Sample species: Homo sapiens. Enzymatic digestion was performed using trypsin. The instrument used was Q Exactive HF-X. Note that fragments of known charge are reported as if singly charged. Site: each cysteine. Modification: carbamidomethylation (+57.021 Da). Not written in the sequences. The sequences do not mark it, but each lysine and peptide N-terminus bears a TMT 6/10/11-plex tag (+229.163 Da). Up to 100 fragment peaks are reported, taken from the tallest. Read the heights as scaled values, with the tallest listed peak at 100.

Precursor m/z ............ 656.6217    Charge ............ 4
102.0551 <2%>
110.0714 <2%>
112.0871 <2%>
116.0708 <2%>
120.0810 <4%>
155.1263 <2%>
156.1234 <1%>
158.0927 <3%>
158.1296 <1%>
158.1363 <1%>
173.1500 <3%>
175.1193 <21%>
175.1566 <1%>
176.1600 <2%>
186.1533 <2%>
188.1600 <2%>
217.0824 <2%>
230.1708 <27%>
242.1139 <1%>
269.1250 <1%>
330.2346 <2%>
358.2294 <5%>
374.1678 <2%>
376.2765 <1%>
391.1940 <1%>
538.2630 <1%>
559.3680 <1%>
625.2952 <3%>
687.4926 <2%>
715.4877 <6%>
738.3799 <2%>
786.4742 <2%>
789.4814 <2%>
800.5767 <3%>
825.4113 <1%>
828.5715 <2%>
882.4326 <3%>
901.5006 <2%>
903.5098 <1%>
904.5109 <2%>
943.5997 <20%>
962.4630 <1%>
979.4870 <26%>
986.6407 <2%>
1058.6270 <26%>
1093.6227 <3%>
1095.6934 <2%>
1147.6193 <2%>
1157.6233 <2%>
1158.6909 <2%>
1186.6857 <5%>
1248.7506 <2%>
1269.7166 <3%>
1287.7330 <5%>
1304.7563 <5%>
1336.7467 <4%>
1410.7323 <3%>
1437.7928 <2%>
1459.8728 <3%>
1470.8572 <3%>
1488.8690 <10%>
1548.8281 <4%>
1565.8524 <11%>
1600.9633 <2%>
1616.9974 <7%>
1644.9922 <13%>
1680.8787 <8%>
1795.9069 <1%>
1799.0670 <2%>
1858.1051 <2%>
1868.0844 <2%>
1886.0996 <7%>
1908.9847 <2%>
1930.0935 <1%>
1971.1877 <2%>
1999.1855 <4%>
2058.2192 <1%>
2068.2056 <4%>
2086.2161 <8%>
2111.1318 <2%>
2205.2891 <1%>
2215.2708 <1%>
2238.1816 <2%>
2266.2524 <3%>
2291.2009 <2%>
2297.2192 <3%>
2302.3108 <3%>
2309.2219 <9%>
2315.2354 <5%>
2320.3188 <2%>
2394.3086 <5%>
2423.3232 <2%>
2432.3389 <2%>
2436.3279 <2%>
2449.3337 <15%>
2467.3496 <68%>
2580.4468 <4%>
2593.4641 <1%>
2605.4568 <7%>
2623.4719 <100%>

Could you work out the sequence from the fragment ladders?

The neutral mass is 2622.458 Da for the 4+ precursor at m/z 656.6217.

With water plus a proton (19.018) as the starting point, the y ladder from the C-terminus reads:
y1 175.1193: +156.1015 = R
y3 391.1940: +216.0747 = a gap that could be D + T, or E + S
y4 538.2630: +147.0690 = F
y5 625.2952: +87.0322 = S
y6 738.3799: +113.0847 = L/I
y7 825.4113: +87.0314 = S
y8 882.4326: +57.0213 = G
y9 979.4870: +97.0544 = P
y10 1336.7467: +357.2597 = K(+229.16)
y11 1437.7928: +101.0461 = T
y12 1565.8524: +128.0596 = Q
y13 1680.8787: +115.0263 = D
y14 1795.9069: +115.0282 = D
y15 1908.9847: +113.0778 = L/I
y16 2266.2524: +357.2677 = K(+229.16)
Taking the last y ion from MH+ leaves 357.21 = Q with the terminal +229.16

We read the b series from the N-terminus, starting from a proton (1.007):
b1 358.2294: +357.2221 = Q with the terminal +229.16
b2 715.4877: +357.2583 = K(+229.16)
b3 828.5715: +113.0838 = L/I
b4 943.5997: +115.0282 = D
b5 1058.6270: +115.0273 = D
b6 1186.6857: +128.0587 = Q
b7 1287.7330: +101.0473 = T
b8 1644.9922: +357.2592 = K(+229.16)
b10 1799.0670: +154.0748 = a gap that could be G + P
b11 1886.0996: +87.0326 = S
b12 1999.1855: +113.0859 = L/I
b13 2086.2161: +87.0306 = S
b15 2320.3188: +234.1027 = a gap that could be A + Y, or F + S, or H + P
Last b ion to whole peptide (MH+, less water): 285.14 = a gap that could be E + R, or V + W

Joining the ladders at b 2320.3188 and y 391.1940: 87.04 = S
Joining the ladders at b 2320.3188 and y 175.1193: 129.03 = E

matched_peptide = QKLDDQTKPGSLSFSER; calculated_mass = 2622.459 Da. Telling L from I takes more than these masses.

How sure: 0.99
Peak assignments:
  175.12 y1
  391.19 y3
  538.26 y4
  625.30 y5
  738.38 y6
  825.41 y7
  882.43 y8
  979.49 y9
  1336.75 y10
  1437.79 y11
  1565.85 y12
  1680.88 y13
  1795.91 y14
  1908.98 y15
  2266.25 y16
  358.23 b1
  715.49 b2
  828.57 b3
  943.60 b4
  1058.63 b5
  1186.69 b6
  1287.73 b7
  1644.99 b8
  1799.07 b10
  1886.10 b11
  1999.19 b12
  2086.22 b13
  2320.32 b15
  158.09 y1-NH3
  374.17 y3-NH3
  962.46 y9-NH3
  1548.83 y12-NH3
  1269.72 b7-H2O
  1868.08 b11-H2O
  2068.21 b13-H2O
  2215.27 b14-H2O
  2302.31 b15-H2O
  2432.34 b16-NH3
  330.23 a1
  687.49 a2
  800.58 a3
  1158.69 a6
  1617.00 a8
  1858.11 a11
  1971.19 a12
  2058.22 a13
  2623.47 p
  217.08 int SE
  242.11 int PGS
  102.06 imm(E)
  112.09 imm(R-NH3)
  120.08 imm(F)
  230.17 tag ion